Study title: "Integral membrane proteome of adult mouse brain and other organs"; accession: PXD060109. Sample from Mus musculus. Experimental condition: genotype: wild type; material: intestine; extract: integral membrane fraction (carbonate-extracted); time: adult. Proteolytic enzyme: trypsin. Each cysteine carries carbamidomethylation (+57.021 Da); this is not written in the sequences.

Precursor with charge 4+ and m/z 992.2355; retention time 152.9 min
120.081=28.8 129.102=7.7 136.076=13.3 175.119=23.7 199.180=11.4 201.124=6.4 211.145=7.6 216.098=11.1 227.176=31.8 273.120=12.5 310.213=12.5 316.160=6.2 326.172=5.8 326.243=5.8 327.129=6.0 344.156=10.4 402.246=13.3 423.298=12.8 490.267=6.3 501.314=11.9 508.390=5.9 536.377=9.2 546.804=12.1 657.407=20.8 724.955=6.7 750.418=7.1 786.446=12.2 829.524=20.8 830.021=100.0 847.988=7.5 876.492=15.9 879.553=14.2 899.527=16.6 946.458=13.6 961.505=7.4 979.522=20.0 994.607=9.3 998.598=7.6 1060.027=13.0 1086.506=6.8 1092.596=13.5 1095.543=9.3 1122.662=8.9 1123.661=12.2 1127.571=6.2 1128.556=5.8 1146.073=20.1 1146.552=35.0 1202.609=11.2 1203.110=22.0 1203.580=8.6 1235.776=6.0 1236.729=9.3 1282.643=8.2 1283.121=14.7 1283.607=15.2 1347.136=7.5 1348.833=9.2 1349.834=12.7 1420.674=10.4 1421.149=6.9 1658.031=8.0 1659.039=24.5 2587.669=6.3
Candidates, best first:
* SQGAPLDPTFLFQCITANIICSIVFGERFEYTDR: 0.90
Mods: only the fixed ones
Elemental formula: C178H269N45O54S2
Error: +0.0 ppm
Bond coverage: 11 of 33
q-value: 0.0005
Taxon: Mus musculus
Order taken from the database: S1-Q2, P5-L11, F12-Q13, N18-I19, I20-D33
Identified fragments: 175.119 (y1 +R), 946.458 (y15^2+), 1060.027 (y17^2+ +NI), 1095.543 (y18^2+ +A), 1146.073 (y19^2+ +T), 1202.609 (y20^2+ +I), 1282.643 (y21^2+ +C), 216.098 (b2 +SQ), 273.120 (b3 +G), 344.156 (b4 +A), 1127.571 (b11), 327.129 (b4-17), 316.160 (a4), 326.172 (int PLD), 120.081 (imm F), 136.076 (imm Y), 1203.110 (y20^2+ isotope)